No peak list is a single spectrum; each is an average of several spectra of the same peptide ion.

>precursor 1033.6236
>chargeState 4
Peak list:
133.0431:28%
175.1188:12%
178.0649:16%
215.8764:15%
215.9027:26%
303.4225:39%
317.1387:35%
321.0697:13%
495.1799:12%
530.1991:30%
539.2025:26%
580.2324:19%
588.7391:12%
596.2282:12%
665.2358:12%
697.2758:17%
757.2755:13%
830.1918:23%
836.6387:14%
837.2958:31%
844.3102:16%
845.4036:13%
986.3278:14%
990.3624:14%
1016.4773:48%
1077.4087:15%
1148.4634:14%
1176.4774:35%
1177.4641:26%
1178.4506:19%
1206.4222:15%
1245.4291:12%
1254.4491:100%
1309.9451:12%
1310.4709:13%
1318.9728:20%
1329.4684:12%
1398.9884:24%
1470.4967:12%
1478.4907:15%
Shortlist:
  C[Carbamidomethyl]RPQC[Carbamidomethyl]C[Carbamidomethyl]QSVC[Carbamidomethyl]C[Carbamidomethyl]QPTC[Carbamidomethyl]C[Carbamidomethyl]RPSC[Carbamidomethyl]C[Carbamidomethyl]PSC[Carbamidomethyl]C[Carbamidomethyl]QTTC[Carbamidomethyl]C[Carbamidomethyl]R	probable
Chemical formula: C149H247N57O55S13
Calculated mass: 4130.4652 Da
Matched intensity: 62%
Backbone bonds with an ion: 10 of 30
Identified fragments: {"1254.4491": "y19^2", "1176.4774": "b9", "317.1387": "b2", "530.1991": "b8-H2O^2", "133.0431": "a1", "1177.4641": "b9 M+1", "539.2025": "b8^2", "1178.4506": "b9 M+2", "580.2324": "b9-NH3^2", "697.2758": "y5", "844.3102": "b6-H2O", "1077.4087": "b8", "1478.4907": "y22^2", "836.6387": "y19^3", "1148.4634": "a9", "990.3624": "b7", "321.0697": "int. C[Carbamidomethyl]C[Carbamidomethyl]", "1329.4684": "y10", "596.2282": "y4", "1309.9451": "y20-NH3^2", "665.2358": "y10^2", "1245.4291": "y19-H2O^2", "588.7391": "b9^2", "175.1188": "y1", "495.1799": "y3"}

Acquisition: Origin (species): Escherichia coli. The fragmentation method was HCD.